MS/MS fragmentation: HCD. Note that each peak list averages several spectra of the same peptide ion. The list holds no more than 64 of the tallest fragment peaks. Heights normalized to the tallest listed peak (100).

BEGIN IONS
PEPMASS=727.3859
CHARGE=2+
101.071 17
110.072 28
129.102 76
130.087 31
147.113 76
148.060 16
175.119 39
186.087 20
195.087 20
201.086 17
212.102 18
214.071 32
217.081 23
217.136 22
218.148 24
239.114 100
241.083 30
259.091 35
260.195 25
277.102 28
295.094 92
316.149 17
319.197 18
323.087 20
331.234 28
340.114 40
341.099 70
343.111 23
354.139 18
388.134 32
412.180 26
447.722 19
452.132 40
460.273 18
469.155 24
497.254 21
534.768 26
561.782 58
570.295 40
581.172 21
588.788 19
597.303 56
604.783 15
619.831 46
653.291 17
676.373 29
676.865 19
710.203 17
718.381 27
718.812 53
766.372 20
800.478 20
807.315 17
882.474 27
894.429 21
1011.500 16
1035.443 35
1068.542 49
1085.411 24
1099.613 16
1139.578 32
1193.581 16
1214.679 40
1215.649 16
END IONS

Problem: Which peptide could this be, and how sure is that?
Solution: THDNK(cm)LQVEAIK
Confidence: 0.99
Close rivals: n/a

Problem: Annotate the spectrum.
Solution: 147.113 y1+ | 260.195 y2+ | 331.234 y3+ | 460.273 y4+ | 800.478 y7+ | 1215.649 y10+ | 676.865 y11++ | 239.114 b2+ | 354.139 b3+ | 129.102 y1-H2O+ | 130.087 y1-NH3+ | 588.788 b10-H2O++ | 718.381 p-H2O++ | 101.071 Imm-Q | 110.072 Imm-H

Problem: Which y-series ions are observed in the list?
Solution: y1, y2, y3, y4, y7, y10 and y11.

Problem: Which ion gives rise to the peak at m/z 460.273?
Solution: The signal at m/z 460.273 is annotated y4+: the last 4 residues (EAIK), charge 1+.